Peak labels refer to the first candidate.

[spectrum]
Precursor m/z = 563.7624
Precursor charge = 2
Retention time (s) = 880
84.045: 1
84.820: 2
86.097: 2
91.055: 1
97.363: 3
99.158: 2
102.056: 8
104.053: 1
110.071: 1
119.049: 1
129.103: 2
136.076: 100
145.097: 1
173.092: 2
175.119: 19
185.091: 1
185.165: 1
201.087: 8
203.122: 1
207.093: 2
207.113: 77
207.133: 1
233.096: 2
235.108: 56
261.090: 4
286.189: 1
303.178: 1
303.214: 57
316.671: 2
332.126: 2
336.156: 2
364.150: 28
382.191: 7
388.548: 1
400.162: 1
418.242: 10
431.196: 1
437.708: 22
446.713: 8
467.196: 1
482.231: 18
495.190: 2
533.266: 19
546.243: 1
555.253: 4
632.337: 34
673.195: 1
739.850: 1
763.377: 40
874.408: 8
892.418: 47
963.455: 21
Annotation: imm. Y = 136.076, a2 = 207.113, y2 = 303.214, b2 = 235.108, y7 = 892.418, y6 = 763.377, y5 = 632.337, b3 = 364.150, y7-H2O^2 = 437.708, y8 = 963.455, y1 = 175.119, y4 = 533.266, y8^2 = 482.231, y3 = 418.242, internal AE = 201.087, y7^2 = 446.713, y7-H2O = 874.408, imm. E = 102.056, y6^2 = 382.191, internal EM = 261.090, precursor-NH3^2 = 555.253, internal AE-CO = 173.092, y5^2 = 316.671, internal EM-CO = 233.096, internal AEM = 332.126, a3 = 336.156, b4 = 495.190, a4 = 467.196, imm. E-H2O = 84.045, y2-NH3 = 286.189, internal AEMV = 431.196, imm. M = 104.053
ID: YAEMVDDKR
Confidence: 99%
Calculated mass: 1125.5125 Da
Error: -2.0 ppm
Intensity explained: 95%
Source protein: Ribonucleoside-diphosphate reductase (Pden_4377, A1BA97)
Position in protein: 327-335
Organism: Paracoccus denitrificans
Observed mass: 1125.510 Da

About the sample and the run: The analysed material came from Paracoccus denitrificans SD1. Recorded for this sample: material: cells. Digestion of the proteins employed trypsin. Instrument: Orbitrap Exploris 480, HCD.